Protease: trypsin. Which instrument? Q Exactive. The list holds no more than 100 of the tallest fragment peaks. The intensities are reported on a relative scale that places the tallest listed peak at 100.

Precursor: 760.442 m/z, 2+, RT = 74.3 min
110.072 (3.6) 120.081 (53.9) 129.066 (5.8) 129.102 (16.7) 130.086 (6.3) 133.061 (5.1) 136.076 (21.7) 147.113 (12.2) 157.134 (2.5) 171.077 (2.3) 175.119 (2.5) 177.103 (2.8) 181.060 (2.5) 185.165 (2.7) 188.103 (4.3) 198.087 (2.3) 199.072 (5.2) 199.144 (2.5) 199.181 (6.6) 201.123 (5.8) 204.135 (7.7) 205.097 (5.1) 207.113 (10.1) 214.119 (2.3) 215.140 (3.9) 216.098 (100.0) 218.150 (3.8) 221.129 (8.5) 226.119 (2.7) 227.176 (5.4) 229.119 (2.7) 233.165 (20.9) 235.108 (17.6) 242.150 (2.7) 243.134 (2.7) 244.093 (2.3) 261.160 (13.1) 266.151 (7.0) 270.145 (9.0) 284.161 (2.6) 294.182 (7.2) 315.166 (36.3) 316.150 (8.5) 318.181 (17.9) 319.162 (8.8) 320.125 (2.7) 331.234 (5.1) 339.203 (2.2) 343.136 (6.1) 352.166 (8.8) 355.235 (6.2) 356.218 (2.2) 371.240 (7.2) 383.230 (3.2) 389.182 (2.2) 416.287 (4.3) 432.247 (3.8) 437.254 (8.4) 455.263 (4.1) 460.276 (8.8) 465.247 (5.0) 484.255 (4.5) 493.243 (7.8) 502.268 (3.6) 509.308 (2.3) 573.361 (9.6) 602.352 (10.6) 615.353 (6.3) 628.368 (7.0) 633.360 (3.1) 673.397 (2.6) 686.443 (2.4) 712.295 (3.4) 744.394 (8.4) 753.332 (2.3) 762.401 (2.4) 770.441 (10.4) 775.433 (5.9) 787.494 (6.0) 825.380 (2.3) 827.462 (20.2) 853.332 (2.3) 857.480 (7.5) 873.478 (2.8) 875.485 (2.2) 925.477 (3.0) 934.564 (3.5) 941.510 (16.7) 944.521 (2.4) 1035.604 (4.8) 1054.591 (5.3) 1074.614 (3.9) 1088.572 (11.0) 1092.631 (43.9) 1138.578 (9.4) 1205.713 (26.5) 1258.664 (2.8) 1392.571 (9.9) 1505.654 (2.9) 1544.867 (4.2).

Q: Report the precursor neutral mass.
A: With 1.00728 as the proton mass, (m/z − 1.00728) × 2 = 1518.869 Da.

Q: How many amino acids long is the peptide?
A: Peptide length = 14 residues.

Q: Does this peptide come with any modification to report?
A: Negative.

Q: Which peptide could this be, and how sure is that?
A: TNVLGTFTLLEIAK - 0.99

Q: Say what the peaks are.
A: 216.10 (b(2)), 120.08 (immonium F), 1092.63 (y(10)), 315.17 (b(3)), 1205.71 (y(11)), 129.10 (y(1)-H2O), 147.11 (y(1)), 573.36 (y(5)), 460.28 (y(4)), 199.18 (internal-LL-CO), 130.09 (y(1)-NH3), 787.49 (y(7)), 201.12 (y(2)-NH3), 227.18 (internal-LL), 199.07 (b(2)-NH3), 331.23 (y(3)), 1035.60 (y(9)), 188.10 (a(2)), 1074.61 (y(10)-H2O), 215.14 (internal-TL), 218.15 (y(2)), 934.56 (y(8)), 243.13 (internal-LE), 686.44 (y(6)), 214.12 (internal-NV), 509.31 (y(9)-H2O++), 198.09 (b(2)-H2O), 356.22 (internal-LLE)
Likely interfering peptide: LFGFLNGPAGLIDGK, 2+, precursor 759.92. Ions: 204.14 (y(2)), 261.16 (b(2)), 318.18 (b(3)), 319.16 (y(3)), 432.25 (y(4)), 465.25 (b(4)), 602.35 (y(6)), 770.44 (y(8)), 827.46 (y(9)), 941.51 (y(10)), 1054.59 (y(11))